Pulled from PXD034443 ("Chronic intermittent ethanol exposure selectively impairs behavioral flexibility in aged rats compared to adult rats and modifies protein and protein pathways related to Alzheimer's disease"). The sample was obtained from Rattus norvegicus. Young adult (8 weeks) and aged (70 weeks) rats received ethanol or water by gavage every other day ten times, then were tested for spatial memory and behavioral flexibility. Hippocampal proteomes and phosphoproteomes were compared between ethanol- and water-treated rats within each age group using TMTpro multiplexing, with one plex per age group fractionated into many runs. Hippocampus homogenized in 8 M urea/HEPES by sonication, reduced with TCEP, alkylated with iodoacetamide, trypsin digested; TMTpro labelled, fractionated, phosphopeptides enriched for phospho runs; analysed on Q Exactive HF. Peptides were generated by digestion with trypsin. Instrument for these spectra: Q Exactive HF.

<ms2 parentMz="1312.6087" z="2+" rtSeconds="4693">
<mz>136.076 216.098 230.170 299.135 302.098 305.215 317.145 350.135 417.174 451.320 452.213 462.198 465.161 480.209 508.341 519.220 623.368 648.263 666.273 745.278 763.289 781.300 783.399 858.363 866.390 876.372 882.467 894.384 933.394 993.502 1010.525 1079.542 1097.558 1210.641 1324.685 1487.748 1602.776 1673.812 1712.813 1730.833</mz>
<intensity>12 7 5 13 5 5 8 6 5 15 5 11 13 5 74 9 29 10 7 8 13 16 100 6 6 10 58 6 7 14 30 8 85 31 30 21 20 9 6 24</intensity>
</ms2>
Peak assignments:
  451.320 y1 +K(+304.21)
  508.341 y2 +G
  623.368 y3 +D
  783.399 y4 +C(+57.02)
  882.467 y5 +V
  1010.525 y6 +Q
  1097.558 y7 +S
  1210.641 y8 +L
  1324.685 y9 +N
  1487.748 y10 +Y
  1602.776 y11 +D
  1673.812 y12 +A
  1730.833 y13 +G
  216.098 b3 +TGG
  317.145 b4 +T
  480.209 b5 +Y
  666.273 b7 +GE
  781.300 b8 +D
  894.384 b9 +L
  993.502 y6-NH3
  1079.542 y7-H2O
  1712.813 y13-H2O
  299.135 b4-H2O
  462.198 b5-H2O
  519.220 b6-H2O
  648.263 b7-H2O
  763.289 b8-H2O
  876.372 b9-H2O
  933.394 b10-H2O
  452.213 a5
  866.390 a9
  302.098 internal GED
  350.135 internal YGE
  465.161 internal YGED
  136.076 Imm-Y
  305.215 whole tag
Sequence: TGGTYGEDLGADYNLSQVC(+57.02)DGK(+304.21)
Estimated probability: 99%
Modifications: carbamidomethylation on C19 and a TMTpro tag on K22 | Calculated mass: 2623.2033 Da | Precursor error: -0.2 ppm | Bond coverage: 18 of 21 | Protein match: Fatty acid synthase (Fasn, P12785) | Protein positions: 2444-2465 | Taxon: Rattus norvegicus